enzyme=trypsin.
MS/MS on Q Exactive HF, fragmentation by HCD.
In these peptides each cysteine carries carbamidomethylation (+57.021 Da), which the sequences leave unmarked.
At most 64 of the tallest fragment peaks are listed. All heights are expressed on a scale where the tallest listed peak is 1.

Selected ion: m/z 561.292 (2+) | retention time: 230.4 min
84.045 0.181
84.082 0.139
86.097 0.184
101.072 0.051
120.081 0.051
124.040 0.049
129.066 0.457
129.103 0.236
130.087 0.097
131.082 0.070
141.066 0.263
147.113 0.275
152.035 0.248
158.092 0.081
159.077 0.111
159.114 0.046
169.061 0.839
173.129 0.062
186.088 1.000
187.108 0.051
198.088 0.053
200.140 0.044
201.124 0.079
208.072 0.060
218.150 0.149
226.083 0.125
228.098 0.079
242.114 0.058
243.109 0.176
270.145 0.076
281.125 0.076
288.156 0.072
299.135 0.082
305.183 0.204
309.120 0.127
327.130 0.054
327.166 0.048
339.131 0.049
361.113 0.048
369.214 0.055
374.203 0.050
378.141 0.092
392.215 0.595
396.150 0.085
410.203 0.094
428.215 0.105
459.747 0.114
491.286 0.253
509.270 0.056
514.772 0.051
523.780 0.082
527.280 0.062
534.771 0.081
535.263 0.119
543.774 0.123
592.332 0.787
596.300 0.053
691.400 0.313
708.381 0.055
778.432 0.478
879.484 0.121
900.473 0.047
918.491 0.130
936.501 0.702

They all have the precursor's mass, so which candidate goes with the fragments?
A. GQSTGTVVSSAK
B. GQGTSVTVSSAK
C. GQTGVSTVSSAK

B.

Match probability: 99%
Fragment matches: {"84.05": "imm Q-NH3", "84.08": "imm K-NH3", "101.07": "imm Q", "129.10": "y1-H2O", "130.09": "y1-NH3", "131.08": "internal-GT-CO", "141.07": "internal-GT-H2O", "147.11": "y1", "158.09": "a2", "159.08": "internal-GT", "159.11": "internal-SV-CO", "169.06": "b2-NH3", "186.09": "b2", "187.11": "internal-SV", "200.14": "y2-H2O", "201.12": "y2-NH3", "218.15": "y2", "226.08": "b3-NH3", "243.11": "b3", "288.16": "y3-NH3", "305.18": "y3", "327.13": "b4-NH3", "374.20": "y4-H2O", "392.22": "y4", "459.75": "y10-H2O^2", "491.29": "y5", "523.78": "y11-H2O^2", "592.33": "y6", "691.40": "y7", "778.43": "y8", "879.48": "y9", "918.49": "y10-H2O", "936.50": "y10"}